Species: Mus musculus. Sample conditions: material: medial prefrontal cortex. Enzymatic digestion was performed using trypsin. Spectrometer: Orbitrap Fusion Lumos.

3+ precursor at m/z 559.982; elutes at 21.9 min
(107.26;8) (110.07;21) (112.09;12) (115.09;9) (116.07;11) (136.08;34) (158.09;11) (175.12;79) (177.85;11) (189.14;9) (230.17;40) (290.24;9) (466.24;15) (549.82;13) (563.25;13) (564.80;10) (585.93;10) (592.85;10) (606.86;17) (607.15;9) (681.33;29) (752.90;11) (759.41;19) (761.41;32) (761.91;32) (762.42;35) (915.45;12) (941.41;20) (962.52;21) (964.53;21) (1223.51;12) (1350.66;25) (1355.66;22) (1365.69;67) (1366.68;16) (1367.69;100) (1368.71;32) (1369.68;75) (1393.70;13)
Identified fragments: 175.12 (y1), 466.24 (y3), 681.33 (y5), 941.41 (y7), 549.82 (b4 2+), 158.09 (y1-NH3), 563.25 (y4-NH3), 112.09 (immonium R-NH3), 136.08 (immonium Y)
Suggested sequence: [TMTpro]-K[TMTpro]METNYQR
Chance of being right: 99%
Calculated mass: 1676.9165 Da
Backbone bonds with an ion: 5 of 7
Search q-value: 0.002
Source protein: Elongator complex protein 1 (Elp1, Q7TT37)
Residues: 927-934